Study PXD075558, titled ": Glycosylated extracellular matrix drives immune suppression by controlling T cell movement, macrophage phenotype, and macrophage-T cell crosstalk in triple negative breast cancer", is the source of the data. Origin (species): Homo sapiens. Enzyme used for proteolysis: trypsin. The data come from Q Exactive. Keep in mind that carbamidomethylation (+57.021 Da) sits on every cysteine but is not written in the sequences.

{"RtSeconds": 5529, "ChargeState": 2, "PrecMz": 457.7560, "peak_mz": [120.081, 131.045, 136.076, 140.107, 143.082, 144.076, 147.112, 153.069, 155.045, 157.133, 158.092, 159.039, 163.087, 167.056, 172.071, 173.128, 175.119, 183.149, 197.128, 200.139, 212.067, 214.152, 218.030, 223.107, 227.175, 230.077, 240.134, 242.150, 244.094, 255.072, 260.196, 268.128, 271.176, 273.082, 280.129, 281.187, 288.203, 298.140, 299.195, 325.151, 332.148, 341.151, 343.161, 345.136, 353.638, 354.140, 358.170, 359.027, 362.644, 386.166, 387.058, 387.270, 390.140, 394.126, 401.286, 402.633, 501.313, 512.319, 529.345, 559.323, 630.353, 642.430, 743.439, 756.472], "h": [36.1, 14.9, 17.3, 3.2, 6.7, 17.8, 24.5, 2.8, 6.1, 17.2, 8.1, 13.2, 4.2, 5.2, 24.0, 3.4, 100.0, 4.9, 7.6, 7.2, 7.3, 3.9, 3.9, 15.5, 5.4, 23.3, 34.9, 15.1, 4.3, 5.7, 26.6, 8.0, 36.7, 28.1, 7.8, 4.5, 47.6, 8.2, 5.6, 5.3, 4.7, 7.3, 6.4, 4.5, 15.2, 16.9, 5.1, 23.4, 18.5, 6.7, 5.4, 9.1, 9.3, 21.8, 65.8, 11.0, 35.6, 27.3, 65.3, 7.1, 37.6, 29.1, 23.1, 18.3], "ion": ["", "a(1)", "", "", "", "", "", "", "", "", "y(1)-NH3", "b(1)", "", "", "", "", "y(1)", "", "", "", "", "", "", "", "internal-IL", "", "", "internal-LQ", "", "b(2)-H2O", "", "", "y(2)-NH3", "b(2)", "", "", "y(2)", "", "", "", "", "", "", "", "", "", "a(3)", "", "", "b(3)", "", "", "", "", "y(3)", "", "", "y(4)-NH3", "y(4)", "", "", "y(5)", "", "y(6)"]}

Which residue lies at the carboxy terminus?
Arginine, i.e. R.

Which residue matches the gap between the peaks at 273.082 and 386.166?
The two peaks differ by 113.084; this matches leucine or isoleucine (L/I), residue mass 113.084.

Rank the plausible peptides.
(+43.01)-DNLQILR
Reliability: 0.90

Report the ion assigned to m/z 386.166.
m/z: 386.166 | Ion: b(3) | Description: the first 3 residues (DNL), charge 1+

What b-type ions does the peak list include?
b1, b2 and b3.

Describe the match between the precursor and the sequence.
The theoretical value, m/z 457.7563, yields a relative error of -0.7 ppm.

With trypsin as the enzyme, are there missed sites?
No, none.